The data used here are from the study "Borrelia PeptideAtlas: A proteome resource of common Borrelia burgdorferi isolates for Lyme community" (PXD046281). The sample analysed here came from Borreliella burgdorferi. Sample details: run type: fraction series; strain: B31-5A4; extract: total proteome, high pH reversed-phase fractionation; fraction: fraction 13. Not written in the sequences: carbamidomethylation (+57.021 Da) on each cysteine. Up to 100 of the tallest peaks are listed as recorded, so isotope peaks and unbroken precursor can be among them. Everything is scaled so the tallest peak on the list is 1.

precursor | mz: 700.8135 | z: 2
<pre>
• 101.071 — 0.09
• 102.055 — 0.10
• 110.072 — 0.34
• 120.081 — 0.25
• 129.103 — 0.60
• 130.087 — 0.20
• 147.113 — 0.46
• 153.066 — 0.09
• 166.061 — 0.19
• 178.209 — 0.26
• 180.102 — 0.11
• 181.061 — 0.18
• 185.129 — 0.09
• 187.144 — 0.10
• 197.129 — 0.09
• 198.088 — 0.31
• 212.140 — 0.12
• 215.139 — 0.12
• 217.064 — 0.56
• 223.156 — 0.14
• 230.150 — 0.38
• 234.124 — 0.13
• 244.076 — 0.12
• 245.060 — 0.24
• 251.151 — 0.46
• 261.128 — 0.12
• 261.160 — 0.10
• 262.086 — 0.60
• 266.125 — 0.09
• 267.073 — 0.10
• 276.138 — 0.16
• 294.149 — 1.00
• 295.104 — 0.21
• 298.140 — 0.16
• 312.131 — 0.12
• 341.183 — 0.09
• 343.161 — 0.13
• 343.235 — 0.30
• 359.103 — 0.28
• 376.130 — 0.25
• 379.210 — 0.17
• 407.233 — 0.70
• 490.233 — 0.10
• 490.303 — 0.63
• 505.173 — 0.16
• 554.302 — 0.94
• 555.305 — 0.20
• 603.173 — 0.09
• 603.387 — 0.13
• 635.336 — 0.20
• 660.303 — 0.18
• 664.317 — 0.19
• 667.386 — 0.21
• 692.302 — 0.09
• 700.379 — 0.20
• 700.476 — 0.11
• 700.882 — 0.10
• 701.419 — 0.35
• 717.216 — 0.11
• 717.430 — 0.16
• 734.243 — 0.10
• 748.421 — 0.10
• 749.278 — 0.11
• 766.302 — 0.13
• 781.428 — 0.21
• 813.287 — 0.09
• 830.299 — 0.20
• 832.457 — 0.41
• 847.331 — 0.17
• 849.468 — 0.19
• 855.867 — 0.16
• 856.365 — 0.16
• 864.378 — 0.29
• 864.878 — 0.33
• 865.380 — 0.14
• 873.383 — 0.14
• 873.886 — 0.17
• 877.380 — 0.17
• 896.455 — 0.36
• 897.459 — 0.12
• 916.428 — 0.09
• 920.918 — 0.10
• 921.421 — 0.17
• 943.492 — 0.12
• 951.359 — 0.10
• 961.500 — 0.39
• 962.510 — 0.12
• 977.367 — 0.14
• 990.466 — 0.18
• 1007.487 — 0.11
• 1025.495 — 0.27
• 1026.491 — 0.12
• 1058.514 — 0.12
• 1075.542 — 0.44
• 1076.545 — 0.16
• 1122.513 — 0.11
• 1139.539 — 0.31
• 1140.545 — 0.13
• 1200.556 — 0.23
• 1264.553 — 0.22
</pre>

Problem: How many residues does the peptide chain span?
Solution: Peptide length = 11 residues.

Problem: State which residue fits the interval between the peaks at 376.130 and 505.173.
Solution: That is a gap of 129.043, so it matches glutamate (E) (residue mass 129.043).

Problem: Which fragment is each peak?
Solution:
147.113  y1
294.149  y2
407.233  y3
554.302  y4
667.386  y5
781.428  y6
896.455  y7
1025.495  y8
1139.539  y9
262.086  b2
376.130  b3
505.173  b4
734.243  b6
847.331  b7
129.103  y1-H2O
130.087  y1-NH3
230.150  y2-CH4SO
276.138  y2-H2O
343.235  y3-CH4SO
490.303  y4-CH4SO
603.387  y5-CH4SO
717.430  y6-CH4SO
832.457  y7-CH4SO
961.500  y8-CH4SO
1007.487  y8-H2O
1075.542  y9-CH4SO
1122.513  y9-NH3
198.088  b2-CH4SO
244.076  b2-H2O
245.060  b2-NH3
312.131  b3-CH4SO
359.103  b3-NH3
603.173  b5-NH3
717.216  b6-NH3
830.299  b7-NH3
977.367  b8-NH3
692.302  prec-NH3++
343.161  internal-DNI
490.233  internal-DNIF
102.055  imm. E
120.081  imm. F
555.305  y4 iso1
897.459  y7 iso1
962.510  y8-CH4SO iso1
1026.491  y8 iso1
1076.545  y9-CH4SO iso1
1140.545  y9 iso1

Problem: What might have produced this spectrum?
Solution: M[+15.9949]NNEDNIFLM[+15.9949]K
Confidence: very high
Not ruled out: n/a

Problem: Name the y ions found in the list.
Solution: y1, y2, y3, y4, y5, y6, y7, y8 and y9.

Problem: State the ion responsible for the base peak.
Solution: The peak at m/z 294.149 belongs to y2, i.e. the last 2 residues (MK), charge 1+.

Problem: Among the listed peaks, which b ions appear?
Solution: b2, b3, b4, b6 and b7.

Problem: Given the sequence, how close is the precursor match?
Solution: With a calculated m/z of 700.8129, the error comes to +0.9 ppm.